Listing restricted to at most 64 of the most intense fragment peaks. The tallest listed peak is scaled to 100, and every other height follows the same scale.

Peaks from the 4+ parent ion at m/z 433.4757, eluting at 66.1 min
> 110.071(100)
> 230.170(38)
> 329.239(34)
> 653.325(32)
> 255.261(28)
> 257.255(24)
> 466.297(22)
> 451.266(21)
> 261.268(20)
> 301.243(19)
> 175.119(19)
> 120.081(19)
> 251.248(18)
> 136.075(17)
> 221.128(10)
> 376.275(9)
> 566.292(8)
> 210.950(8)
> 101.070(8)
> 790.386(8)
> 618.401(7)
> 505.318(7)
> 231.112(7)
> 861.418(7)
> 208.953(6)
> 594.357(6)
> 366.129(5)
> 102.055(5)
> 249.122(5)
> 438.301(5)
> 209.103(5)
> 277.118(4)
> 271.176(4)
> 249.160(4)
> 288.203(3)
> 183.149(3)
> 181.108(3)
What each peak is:
- y1 +R, 175.119
- y2 +I, 288.203
- y3 +Y, 451.266
- y4 +D, 566.292
- y5 +S, 653.325
- y6 +H, 790.386
- y7 +A, 861.418
- b1 +(tmt)-V, 329.239
- b2 +H, 466.297
- b3 +Q, 594.357
- y2-NH3, 271.176
- a1, 301.243
- a2, 438.301
- internal AH-CO, 181.108
- internal AH, 209.103
- internal FE-CO, 249.122
- internal FE, 277.118
- internal SDY, 366.129
- immonium Q, 101.070
- immonium E, 102.055
- immonium H, 110.071
- immonium F, 120.081
- immonium Y, 136.075
- intact tag, 230.170
Top candidate: (tmt)-VHQFEAHSDYIR
Chance of being right: 0.99
Runners-up: n/a
Modified residues: a TMT 6/10/11-plex tag on the N-terminus
Calculated monoisotopic mass: 1729.8739 Da
Share of listed intensity explained: 72%
Backbone bonds with an ion: 10 of 11
Source protein: Beta'-coat protein (MGAL_10B047961, A0A8B6CNW7)
Measured neutral mass: 1729.874 Da

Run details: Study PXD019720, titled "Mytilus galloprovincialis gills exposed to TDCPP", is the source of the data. Species of origin: Mytilus galloprovincialis. Experimental condition: run type: fraction series; material: gills; mixed conditions: control, solvent control (acetone) and TDCPP 10 µg/L at 7 and 28 days; extract: high pH reversed-phase peptide fraction; fraction: fraction 3. The enzyme used for digestion was trypsin. Spectra from LTQ Orbitrap Elite.